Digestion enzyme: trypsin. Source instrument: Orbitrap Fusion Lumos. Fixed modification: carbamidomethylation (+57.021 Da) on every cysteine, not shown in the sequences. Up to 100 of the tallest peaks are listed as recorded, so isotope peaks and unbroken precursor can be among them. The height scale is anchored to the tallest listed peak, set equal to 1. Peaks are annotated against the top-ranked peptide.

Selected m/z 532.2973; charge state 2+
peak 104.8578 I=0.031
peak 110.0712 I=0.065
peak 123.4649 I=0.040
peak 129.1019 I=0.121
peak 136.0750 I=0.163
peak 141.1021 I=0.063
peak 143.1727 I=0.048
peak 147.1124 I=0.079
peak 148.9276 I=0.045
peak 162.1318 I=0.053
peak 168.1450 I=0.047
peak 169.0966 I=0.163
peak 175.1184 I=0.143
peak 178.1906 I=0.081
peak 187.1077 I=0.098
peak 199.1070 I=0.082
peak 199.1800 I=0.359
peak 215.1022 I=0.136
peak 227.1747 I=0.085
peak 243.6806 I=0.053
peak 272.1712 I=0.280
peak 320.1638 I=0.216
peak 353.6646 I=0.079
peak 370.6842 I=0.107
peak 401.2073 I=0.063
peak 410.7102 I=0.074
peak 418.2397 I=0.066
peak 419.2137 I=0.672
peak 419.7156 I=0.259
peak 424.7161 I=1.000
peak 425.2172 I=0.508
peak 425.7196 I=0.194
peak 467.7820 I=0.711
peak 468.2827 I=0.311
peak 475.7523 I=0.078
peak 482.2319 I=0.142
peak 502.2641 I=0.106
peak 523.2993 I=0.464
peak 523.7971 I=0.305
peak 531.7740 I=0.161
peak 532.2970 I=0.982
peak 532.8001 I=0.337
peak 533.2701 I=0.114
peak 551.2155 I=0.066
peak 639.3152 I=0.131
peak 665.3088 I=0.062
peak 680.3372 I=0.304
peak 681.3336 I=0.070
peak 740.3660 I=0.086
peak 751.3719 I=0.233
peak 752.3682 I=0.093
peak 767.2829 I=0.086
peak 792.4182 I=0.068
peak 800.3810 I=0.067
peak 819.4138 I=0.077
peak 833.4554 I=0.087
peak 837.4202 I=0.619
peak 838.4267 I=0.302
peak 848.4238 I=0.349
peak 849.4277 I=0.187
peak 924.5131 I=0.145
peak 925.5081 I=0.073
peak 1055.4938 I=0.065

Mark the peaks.
532.2970  prec^2+
419.2137  y7^2+
837.4202  y7
523.2993  prec-H2O^2+
199.1800  a2
532.8001  prec^2+ isotope
523.7971  prec-H2O^2+ isotope
838.4267  y7 isotope
272.1712  y2
419.7156  y7^2+ isotope
320.1638  y5^2+
175.1184  y1
639.3152  y5
370.6842  y6^2+
502.2641  y4
740.3660  y6
227.1747  b2
199.1070  internal-PT
475.7523  y8^2+
819.4138  y7-H2O
792.4182  b7
110.0712  imm(H)
401.2073  y3

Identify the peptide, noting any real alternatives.
ILPTHTEPR (confident)

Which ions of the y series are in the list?
y1, y2, y3, y4, y5, y6, y7 and y8.